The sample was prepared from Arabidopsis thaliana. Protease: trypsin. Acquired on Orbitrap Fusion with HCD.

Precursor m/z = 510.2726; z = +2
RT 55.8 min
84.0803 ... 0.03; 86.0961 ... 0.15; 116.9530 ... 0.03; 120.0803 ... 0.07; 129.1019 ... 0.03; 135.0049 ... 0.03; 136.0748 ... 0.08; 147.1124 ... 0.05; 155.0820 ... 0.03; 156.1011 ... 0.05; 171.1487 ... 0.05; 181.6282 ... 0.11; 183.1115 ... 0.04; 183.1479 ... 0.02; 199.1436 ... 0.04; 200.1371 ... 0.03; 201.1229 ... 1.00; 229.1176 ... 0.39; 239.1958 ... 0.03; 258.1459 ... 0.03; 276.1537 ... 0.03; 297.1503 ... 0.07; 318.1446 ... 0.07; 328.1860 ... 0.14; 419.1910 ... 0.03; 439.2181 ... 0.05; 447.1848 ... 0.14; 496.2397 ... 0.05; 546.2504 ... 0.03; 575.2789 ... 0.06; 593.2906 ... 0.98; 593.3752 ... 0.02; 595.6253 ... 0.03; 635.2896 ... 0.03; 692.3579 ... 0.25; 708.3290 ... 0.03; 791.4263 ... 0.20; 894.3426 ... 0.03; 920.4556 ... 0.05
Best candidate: DIVVPGYEK
Estimated confidence: very strong
Lower-ranked matches: nothing close
PTMs: none
Molecular formula: C47H74N10O15
Calculated mass: 1018.5335 Da
Error: -2.8 ppm
Cleavages seen: 7 of 8
Stretches of unproven order: D1-I2
Assignments:
m/z 201.1229: a(2)
m/z 593.2906: y(5)
m/z 229.1176: b(2)
m/z 692.3579: y(6)
m/z 791.4263: y(7)
m/z 86.0961: immonium L/I
m/z 328.1860: b(3)
m/z 447.1848: internal PGYE
m/z 136.0748: immonium Y
m/z 318.1446: internal PGY
m/z 297.1503: y(5)^2+
m/z 575.2789: y(5)-18
m/z 439.2181: y(3)
m/z 147.1124: y(1)
m/z 171.1487: internal VV-28
m/z 496.2397: y(4)
m/z 199.1436: internal VV
m/z 129.1019: y(1)-18
m/z 258.1459: y(2)-18
m/z 84.0803: immonium K-17
m/z 276.1537: y(2)
m/z 155.0820: internal PG